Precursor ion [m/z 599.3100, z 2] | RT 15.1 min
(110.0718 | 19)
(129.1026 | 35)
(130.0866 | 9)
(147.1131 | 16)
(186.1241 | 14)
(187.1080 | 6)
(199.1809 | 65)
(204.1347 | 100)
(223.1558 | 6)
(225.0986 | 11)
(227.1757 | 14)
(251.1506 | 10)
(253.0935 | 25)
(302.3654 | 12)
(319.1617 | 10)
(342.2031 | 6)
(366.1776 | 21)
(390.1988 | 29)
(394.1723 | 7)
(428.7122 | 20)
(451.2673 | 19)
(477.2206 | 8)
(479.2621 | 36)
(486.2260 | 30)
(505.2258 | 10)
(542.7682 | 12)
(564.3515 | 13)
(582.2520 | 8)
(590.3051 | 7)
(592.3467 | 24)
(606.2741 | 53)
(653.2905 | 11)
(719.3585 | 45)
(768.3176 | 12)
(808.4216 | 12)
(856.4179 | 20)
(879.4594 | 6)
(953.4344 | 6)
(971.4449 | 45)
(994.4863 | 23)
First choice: LIDHITDADGK
Est. probability: 0.99
Could also be: none close
Molecular formula: C51H84N14O19; Calculated mass: 1196.6037 Da; Mass error: +1.4 ppm; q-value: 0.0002
Identified fragments: {"110.07": "H immonium", "129.10": "y1-H2O", "130.09": "y1-NH3", "147.11": "y1", "186.12": "y2-H2O", "187.11": "y2-NH3", "199.18": "a2", "204.13": "y2", "223.16": "internal HI-CO", "225.10": "internal DH-CO", "227.18": "b2", "251.15": "internal HI", "253.09": "internal DH", "319.16": "y3", "342.20": "b3", "366.18": "internal IDH", "390.20": "y4", "428.71": "y8++", "451.27": "a4", "477.22": "y9-H2O++", "479.26": "b4", "486.23": "y9++", "505.23": "y5", "542.77": "y10++", "564.35": "a5", "590.31": "parent-H2O++", "592.35": "b5", "606.27": "y6", "719.36": "y7", "808.42": "b7", "856.42": "y8", "879.46": "b8", "953.43": "y9-H2O", "971.44": "y9", "994.49": "b9"}

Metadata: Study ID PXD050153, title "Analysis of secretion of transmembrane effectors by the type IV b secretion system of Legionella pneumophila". The sample originates from Legionella pneumophila. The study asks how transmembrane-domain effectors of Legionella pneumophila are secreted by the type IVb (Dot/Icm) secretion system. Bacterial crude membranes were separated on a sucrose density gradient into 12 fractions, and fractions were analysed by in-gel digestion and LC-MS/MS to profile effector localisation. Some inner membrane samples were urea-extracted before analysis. Digested with trypsin. Measured on Q Exactive (HCD).